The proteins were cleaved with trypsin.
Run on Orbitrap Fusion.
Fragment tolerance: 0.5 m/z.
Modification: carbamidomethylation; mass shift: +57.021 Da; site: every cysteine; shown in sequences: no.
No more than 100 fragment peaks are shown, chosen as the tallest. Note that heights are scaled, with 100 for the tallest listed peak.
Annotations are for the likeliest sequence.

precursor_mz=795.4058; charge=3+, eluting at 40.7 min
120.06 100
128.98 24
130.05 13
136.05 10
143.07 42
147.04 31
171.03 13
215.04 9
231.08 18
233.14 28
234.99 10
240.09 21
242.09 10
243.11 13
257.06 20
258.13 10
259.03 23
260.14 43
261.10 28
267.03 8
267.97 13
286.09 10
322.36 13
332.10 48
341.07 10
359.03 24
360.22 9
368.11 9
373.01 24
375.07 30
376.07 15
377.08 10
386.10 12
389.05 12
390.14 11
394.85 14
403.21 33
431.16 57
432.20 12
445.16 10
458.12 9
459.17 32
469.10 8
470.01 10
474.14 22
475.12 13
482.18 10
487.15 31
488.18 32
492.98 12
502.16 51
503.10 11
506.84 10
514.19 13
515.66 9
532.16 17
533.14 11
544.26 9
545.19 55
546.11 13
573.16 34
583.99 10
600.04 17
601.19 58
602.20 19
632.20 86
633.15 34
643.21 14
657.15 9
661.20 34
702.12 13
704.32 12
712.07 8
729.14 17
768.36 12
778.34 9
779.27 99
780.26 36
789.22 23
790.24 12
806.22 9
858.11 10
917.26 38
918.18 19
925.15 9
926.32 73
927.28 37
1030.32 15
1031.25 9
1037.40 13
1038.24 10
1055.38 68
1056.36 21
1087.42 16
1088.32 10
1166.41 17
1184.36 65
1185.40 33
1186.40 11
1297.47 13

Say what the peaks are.
147.04,y1
260.14,y2
375.07,y3
488.18,y4
545.19,y5
632.20,y6
779.27,y7
926.32,y8
1055.38,y9
1184.36,y10
1297.47,y11
171.03,b2
267.97,b3
431.16,b4
502.16,b5
601.19,b6
1087.42,b10
544.26,b10++
128.98,y1-H2O
242.09,y2-H2O
1037.40,y9-H2O
143.07,a2
240.09,a3
474.14,a5
120.06,F immonium
136.05,Y immonium
432.20,b4 isotope
503.10,b5 isotope
546.11,y5 isotope
602.20,b6 isotope
633.15,y6 isotope
780.26,y7 isotope
927.28,y8 isotope
1038.24,y9-H2O isotope
1056.36,y9 isotope
1088.32,b10 isotope
1185.40,y10 isotope

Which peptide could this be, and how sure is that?
* GLPYAVTEQQIEEFFSGLDIK	0.99

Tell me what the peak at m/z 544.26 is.
The peak at m/z 544.26 comes from b10++, that is, the first 10 residues (GLPYAVTEQQ), charge 2+.